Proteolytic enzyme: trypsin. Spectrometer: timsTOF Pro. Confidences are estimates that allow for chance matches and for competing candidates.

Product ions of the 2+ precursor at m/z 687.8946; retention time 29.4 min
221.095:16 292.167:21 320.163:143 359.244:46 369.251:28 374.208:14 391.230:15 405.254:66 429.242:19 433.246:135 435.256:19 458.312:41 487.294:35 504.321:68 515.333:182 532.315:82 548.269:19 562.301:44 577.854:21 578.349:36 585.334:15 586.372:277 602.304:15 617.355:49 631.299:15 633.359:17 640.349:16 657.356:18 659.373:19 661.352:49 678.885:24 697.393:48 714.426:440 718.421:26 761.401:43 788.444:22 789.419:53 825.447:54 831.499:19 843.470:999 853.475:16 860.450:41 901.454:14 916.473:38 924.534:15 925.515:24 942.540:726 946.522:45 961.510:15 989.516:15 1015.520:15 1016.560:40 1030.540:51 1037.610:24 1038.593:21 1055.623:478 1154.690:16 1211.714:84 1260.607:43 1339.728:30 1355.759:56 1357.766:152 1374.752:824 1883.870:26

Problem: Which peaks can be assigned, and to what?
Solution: {"359.24": "y3", "458.31": "y4", "515.33": "y5", "586.37": "y6", "714.43": "y7", "843.47": "y8", "942.54": "y9", "1055.62": "y10", "1154.69": "y11", "577.85": "y11^2", "1211.71": "y12", "221.10": "b2", "320.16": "b3", "433.25": "b4", "532.32": "b5", "661.35": "b6", "789.42": "b7", "860.45": "b8", "1016.56": "b10", "697.39": "y7-NH3", "825.45": "y8-H2O", "924.53": "y9-H2O", "925.52": "y9-NH3", "1037.61": "y10-H2O", "1038.59": "y10-NH3", "292.17": "a3", "405.25": "a4", "504.32": "a5", "633.36": "a6", "678.89": "precursor-H2O^2", "369.25": "int. GVLV"}

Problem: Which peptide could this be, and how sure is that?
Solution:
1. YGVLVEQAGVALR [0.99]

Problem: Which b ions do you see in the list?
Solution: b2, b3, b4, b5, b6, b7, b8 and b10.

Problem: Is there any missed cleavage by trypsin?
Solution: None were missed.

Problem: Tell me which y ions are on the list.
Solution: y3, y4, y5, y6, y7, y8, y9, y10, y11 and y12.